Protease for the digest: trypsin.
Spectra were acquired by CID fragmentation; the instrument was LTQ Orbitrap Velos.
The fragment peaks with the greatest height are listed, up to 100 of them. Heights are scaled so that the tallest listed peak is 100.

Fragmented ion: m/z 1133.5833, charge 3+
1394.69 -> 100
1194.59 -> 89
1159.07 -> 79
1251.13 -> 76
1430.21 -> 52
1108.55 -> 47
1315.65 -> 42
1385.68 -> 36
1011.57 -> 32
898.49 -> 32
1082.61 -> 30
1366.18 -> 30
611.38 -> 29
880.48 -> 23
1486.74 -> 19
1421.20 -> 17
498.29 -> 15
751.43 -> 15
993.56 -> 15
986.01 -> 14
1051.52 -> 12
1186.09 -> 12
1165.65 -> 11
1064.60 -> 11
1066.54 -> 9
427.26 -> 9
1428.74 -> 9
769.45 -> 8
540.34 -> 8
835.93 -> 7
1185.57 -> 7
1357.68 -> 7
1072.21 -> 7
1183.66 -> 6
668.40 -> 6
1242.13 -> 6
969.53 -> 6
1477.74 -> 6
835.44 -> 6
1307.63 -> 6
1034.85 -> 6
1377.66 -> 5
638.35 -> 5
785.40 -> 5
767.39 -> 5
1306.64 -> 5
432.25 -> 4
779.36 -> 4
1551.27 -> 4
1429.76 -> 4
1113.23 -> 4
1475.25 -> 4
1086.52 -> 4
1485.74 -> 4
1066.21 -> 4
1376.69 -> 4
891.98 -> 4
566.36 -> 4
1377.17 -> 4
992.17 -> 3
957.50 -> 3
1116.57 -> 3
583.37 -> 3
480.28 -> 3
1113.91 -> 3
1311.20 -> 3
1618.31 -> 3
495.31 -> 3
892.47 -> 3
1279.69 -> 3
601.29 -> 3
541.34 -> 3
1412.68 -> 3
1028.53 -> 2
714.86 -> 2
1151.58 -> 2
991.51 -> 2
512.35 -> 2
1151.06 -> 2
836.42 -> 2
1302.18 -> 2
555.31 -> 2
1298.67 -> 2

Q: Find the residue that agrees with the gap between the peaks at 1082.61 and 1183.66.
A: Gap of 101.05 observed, consistent with residue mass 101.05 for threonine (T).

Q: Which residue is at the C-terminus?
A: Lysine (K).

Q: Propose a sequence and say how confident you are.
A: IALELAGTELATNMGMLGALAGLTHAVTMDGLDK
Assignment confidence: secure

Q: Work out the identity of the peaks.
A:
- 432.25: y4+
- 779.36: y7+
- 1086.52: y10+
- 1357.68: y13+
- 714.86: y14++
- 835.44: y17++
- 891.98: y18++
- 957.50: y19++
- 986.01: y20++
- 1051.52: y21++
- 1108.55: y22++
- 1159.07: y23++
- 1194.59: y24++
- 1251.13: y25++
- 1315.65: y26++
- 1366.18: y27++
- 1394.69: y28++
- 1430.21: y29++
- 1486.74: y30++
- 1551.27: y31++
- 1072.21: y32+++
- 427.26: b4+
- 540.34: b5+
- 611.38: b6+
- 668.40: b7+
- 769.45: b8+
- 898.49: b9+
- 1011.57: b10+
- 1082.61: b11+
- 1183.66: b12+
- 1428.74: b14+
- 1185.57: y24-H2O++
- 1186.09: y24-NH3++
- 1242.13: y25-H2O++
- 1306.64: y26-H2O++
- 1385.68: y28-H2O++
- 1421.20: y29-H2O++
- 1477.74: y30-H2O++
- 751.43: b8-H2O+
- 880.48: b9-H2O+
- 993.56: b10-H2O+
- 1064.60: b11-H2O+
- 1165.65: b12-H2O+
- 1279.69: b13-H2O+
- 1302.18: b27-NH3++
- 1475.25: b30-H2O++
- 1618.31: b33-NH3++
- 512.35: a5+
- 835.93: y17++ isotope